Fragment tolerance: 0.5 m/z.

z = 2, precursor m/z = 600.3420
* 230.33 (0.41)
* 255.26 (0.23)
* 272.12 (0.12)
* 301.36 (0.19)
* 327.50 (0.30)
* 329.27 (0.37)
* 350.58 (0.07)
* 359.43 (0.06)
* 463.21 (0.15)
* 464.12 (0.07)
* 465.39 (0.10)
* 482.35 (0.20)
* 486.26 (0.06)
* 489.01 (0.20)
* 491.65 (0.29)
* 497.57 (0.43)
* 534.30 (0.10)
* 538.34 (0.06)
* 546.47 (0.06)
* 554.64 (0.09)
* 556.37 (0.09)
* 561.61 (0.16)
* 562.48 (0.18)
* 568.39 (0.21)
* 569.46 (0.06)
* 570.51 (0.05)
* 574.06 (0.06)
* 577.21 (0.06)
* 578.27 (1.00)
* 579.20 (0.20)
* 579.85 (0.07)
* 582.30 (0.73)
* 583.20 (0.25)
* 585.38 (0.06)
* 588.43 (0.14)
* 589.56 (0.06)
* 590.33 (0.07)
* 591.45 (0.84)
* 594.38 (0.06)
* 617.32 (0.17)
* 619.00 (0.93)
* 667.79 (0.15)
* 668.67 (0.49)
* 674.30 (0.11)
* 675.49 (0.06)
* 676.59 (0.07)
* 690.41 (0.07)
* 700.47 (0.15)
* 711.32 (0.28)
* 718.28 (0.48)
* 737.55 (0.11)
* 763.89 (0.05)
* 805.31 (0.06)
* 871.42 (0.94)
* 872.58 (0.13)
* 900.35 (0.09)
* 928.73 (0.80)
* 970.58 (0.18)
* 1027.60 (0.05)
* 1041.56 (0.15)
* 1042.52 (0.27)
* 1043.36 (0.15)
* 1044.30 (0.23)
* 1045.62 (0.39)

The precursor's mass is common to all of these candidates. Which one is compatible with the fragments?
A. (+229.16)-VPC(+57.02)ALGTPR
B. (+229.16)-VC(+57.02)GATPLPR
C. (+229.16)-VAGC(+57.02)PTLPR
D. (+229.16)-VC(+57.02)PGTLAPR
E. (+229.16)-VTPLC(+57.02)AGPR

Best fit: B
Count the b and y ions that match: 4 for A, 12 for B, 7 for C, 6 for D and 4 for E.

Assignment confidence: 99%
Marked peaks:
mz,ion
272.12,y2 +PR
482.35,y4 +PL
327.50,y6++ +AT
711.32,y7 +G
871.42,y8 +C(+57.02)
329.27,b1 +(+229.16)-V
489.01,b2 +C(+57.02)
546.47,b3 +G
617.32,b4 +A
718.28,b5 +T
301.36,a1
690.41,a5
591.45,p-H2O++
872.58,y8 iso1